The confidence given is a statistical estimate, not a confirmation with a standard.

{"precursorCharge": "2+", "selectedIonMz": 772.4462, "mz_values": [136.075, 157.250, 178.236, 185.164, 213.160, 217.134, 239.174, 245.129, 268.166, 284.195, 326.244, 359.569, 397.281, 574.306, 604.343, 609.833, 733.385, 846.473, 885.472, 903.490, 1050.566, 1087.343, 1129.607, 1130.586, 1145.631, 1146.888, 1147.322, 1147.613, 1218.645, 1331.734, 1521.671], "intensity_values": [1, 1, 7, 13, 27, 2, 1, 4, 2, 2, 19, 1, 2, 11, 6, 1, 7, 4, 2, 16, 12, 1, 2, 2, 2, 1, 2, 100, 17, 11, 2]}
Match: VILAPFGLEGTLTGR
How sure: 99%
Also possible: none
Mods: none
Calculated monoisotopic mass: 1542.8770 Da
Mass error: +0.6 ppm
Share of listed intensity explained: 91%
Precursor neutral mass: 1542.878 Da
Peaks accounted for: y11 at 1147.613, b2 at 213.160, b3 at 326.244, y12 at 1218.645, y9 at 903.490, a2 at 185.164, y10 at 1050.566, y11++ at 574.306, y13 at 1331.734, y7 at 733.385, y6 at 604.343, int PF at 245.129, y8 at 846.473, y11-NH3 at 1130.586, b4 at 397.281, y11-H2O at 1129.607, int PF-CO at 217.134, y9-H2O at 885.472, y12++ at 609.833

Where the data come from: Species listed for the study: Spodoptera frugiperda and Trichoplusia ni. Sample details: strain: High Five; material: cells; extract: tryptic peptides, high pH reversed-phase prefractionated; method: MaxQuant Andromeda peak list, HCD FTMS. Protein cleavage by trypsin. Where isotope peaks gave a fragment's charge, it was converted to its singly charged m/z.